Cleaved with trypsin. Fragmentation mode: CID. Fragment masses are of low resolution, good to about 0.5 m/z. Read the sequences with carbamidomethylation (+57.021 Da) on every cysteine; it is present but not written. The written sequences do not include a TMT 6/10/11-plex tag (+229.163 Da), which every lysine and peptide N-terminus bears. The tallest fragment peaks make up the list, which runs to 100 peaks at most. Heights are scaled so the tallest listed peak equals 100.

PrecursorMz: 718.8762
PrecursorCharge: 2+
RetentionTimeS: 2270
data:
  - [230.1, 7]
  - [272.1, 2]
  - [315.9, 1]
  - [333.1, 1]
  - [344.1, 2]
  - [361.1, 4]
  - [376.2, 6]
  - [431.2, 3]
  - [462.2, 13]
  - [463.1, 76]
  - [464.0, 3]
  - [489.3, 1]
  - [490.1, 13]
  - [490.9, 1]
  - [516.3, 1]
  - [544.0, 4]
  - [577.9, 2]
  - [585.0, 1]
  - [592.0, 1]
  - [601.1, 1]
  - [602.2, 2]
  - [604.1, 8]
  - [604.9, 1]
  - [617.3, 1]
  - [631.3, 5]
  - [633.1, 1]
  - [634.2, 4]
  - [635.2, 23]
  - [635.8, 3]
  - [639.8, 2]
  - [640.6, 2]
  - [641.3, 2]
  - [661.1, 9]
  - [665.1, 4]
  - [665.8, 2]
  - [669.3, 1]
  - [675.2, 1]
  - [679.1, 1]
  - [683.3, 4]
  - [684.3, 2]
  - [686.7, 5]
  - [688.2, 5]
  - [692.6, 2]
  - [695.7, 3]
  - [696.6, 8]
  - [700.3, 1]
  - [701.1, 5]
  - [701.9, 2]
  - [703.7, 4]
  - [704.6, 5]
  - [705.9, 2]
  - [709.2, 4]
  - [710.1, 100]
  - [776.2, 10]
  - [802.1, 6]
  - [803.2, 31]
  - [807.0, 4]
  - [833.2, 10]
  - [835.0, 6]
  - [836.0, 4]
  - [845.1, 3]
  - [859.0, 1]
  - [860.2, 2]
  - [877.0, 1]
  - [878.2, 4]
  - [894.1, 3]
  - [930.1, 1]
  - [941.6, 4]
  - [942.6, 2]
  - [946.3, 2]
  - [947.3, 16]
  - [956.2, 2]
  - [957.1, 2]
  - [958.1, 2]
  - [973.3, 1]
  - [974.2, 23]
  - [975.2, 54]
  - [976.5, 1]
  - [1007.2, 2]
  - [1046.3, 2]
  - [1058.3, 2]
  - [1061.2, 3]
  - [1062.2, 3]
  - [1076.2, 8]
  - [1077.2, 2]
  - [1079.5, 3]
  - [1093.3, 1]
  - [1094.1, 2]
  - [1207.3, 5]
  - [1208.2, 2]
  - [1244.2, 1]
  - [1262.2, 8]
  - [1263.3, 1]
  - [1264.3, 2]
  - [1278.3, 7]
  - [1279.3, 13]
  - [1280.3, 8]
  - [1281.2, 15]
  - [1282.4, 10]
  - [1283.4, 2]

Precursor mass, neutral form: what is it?
1435.738 Da; that is (m/z − 1.00728) times 2.

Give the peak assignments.
ion	m/z
y1	376.2
y2	463.1
y5	776.2
y6	833.2
y7	947.3
y8	1076.2
b1	361.1
b2	490.1
b3	604.1
b4	661.1
b7	974.2
b8	1061.2
y8-18	1058.3
a2	462.2
precursor-18^2	710.1
y2 13C	464.0
b3 13C	604.9
y8 13C	1077.2

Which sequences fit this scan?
{"MENGPSESK": "99%"}